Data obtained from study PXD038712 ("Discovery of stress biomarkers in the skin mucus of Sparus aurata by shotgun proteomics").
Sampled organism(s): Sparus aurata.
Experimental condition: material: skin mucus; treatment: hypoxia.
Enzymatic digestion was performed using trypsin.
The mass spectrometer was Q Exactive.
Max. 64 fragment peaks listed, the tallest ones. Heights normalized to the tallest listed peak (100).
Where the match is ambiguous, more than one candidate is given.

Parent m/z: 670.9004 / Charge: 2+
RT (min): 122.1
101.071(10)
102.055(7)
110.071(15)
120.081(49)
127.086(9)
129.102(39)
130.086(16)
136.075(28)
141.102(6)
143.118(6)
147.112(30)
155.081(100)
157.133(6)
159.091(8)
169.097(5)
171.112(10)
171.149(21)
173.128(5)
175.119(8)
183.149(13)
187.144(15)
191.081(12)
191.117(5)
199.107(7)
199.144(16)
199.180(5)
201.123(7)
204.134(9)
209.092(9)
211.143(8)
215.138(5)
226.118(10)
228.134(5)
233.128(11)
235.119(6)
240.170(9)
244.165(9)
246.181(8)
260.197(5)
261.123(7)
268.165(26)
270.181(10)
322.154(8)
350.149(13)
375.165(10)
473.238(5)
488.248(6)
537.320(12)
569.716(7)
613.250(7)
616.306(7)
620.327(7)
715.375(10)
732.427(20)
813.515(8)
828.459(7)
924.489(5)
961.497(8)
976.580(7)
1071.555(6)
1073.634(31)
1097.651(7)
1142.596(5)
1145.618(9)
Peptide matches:
- PGLPYNIQVLVK 99%
Modifications: none | Calculated mass: 1339.7864 Da | Error: -0.1 ppm | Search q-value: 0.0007
Ion assignments:
| m/z | ion |
|---|---|
| 147.112 | y(1) |
| 246.181 | y(2) |
| 813.515 | y(7) |
| 976.580 | y(8) |
| 1073.634 | y(9) |
| 537.320 | y(9)++ |
| 155.081 | b(2) |
| 268.165 | b(3) |
| 129.102 | y(1)-H2O |
| 130.086 | y(1)-NH3 |
| 127.086 | a(2) |
| 240.170 | a(3) |
| 375.165 | PYN internal |
| 488.248 | LPYN internal |
| 616.306 | PYNIQ internal |
| 715.375 | PYNIQV internal |
| 101.071 | imm. Q |
| 136.075 | imm. Y |